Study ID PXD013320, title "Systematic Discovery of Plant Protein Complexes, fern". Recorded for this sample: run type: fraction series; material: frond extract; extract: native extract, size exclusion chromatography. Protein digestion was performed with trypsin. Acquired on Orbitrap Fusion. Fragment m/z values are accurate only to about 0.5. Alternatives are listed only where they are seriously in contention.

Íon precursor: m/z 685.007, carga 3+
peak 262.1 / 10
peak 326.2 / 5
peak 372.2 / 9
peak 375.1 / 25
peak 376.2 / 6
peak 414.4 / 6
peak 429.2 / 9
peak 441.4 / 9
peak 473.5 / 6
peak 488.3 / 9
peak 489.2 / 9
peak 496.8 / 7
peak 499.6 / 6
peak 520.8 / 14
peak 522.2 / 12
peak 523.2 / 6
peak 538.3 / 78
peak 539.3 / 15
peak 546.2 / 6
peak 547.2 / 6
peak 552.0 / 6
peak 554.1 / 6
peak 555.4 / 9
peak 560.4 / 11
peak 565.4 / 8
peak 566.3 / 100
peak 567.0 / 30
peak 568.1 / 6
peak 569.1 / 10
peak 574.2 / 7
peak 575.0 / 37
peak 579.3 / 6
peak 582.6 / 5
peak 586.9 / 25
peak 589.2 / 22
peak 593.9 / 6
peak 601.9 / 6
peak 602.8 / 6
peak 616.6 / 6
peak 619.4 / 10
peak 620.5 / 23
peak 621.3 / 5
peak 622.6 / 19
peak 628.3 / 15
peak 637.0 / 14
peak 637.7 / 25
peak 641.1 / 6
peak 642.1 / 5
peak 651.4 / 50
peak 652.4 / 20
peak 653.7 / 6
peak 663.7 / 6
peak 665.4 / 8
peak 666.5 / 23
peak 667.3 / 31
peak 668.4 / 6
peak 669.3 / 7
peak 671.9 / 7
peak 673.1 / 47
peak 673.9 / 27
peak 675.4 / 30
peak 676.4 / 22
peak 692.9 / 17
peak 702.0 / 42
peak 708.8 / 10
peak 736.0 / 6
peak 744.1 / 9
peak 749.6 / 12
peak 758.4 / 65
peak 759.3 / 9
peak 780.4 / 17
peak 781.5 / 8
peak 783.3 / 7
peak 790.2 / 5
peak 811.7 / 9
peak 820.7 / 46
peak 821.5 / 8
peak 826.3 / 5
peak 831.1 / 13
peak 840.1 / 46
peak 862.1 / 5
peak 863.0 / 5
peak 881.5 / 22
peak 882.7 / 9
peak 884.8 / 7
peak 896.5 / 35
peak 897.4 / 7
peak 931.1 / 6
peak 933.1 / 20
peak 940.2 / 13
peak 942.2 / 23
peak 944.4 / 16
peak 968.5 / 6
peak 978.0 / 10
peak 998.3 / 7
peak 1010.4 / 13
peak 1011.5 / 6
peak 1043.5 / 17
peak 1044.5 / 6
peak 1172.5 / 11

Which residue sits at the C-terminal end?
R, arginine.

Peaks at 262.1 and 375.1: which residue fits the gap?
That is a gap of 113.0, so it matches leucine or isoleucine (L/I) (residue mass 113.1).

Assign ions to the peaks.
538.3 y4, 758.4 b14++, 651.4 y5, 820.7 y14++, 840.1 b15++, 702.0 b13++, 896.5 b16++, 637.7 b12++, 375.1 y3, 586.9 b11++, 942.2 y16++, 881.5 y7, 652.4 y5 13C, 1043.5 b10, 692.9 b13-H2O++, 780.4 y6, 944.4 b9, 539.3 y4 13C, 628.3 b12-H2O++ or y16+++, 940.2 b17++, 1010.4 y8, 522.2 b10++, 1172.5 b11, 262.1 y2, 441.4 y7++, 555.4 y9++, 781.5 y6 13C, 669.3 b7-NH3, 1011.5 y8 13C, 376.2 y3 13C, 1044.5 b10 13C

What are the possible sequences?
VANEGSKEEVETELYISR, 99%

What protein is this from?
glutamate synthase (ferredoxin) (KP509_38G027700, A0A8T2Q2J3), residues 233 to 250.

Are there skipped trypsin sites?
Cleavage was missed after K7, for a total of 1.

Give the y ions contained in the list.
y2, y3, y4, y5, y6, y7, y8, y9, y14 and y16.

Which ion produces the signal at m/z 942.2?
m/z 942.2 is assigned as y16++, that is, the last 16 residues (NEGSKEEVETELYISR), charge 2+.